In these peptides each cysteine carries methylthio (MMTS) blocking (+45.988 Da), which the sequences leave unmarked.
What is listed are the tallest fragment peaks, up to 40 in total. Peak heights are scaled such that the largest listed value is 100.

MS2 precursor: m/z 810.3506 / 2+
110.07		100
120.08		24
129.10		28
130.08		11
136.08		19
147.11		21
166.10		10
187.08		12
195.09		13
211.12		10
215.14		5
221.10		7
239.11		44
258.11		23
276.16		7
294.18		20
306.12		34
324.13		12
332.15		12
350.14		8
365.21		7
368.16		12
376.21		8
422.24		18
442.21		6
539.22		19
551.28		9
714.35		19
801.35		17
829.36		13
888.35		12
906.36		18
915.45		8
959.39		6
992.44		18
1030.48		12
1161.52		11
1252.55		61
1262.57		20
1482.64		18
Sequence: HTEPYYDYEGAFK
How sure: 0.99
PTMs: none | Formula: C76H98N16O24 | Monoisotopic mass: 1618.6940 Da | Error: -4.5 ppm | Bonds covered: 10 of 12 | Protein: Serotransferrin-2 (tf2, A0AAD8DEM1) | Position in protein: 197-209 | Precursor neutral mass: 1618.687 Da | Residues whose order the peaks leave open: P4-Y5, G10-A11
Assigned peaks: [(110.07, "immonium H"), (120.08, "immonium F"), (129.10, "y1-H2O"), (130.08, "y1-NH3"), (136.08, "immonium Y"), (147.11, "y1"), (211.12, "a2"), (221.10, "b2-H2O"), (239.11, "b2"), (294.18, "y2"), (350.14, "b3-H2O"), (368.16, "b3"), (422.24, "y4"), (551.28, "y5"), (714.35, "y6"), (801.35, "p-H2O++"), (829.36, "y7"), (888.35, "b7-H2O"), (906.36, "b7"), (992.44, "y8"), (1252.55, "y10"), (1482.64, "y12")]

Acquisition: The sample derives from Acipenser baerii. Peptides were generated by digestion with trypsin. Recorded on Orbitrap Exploris 480.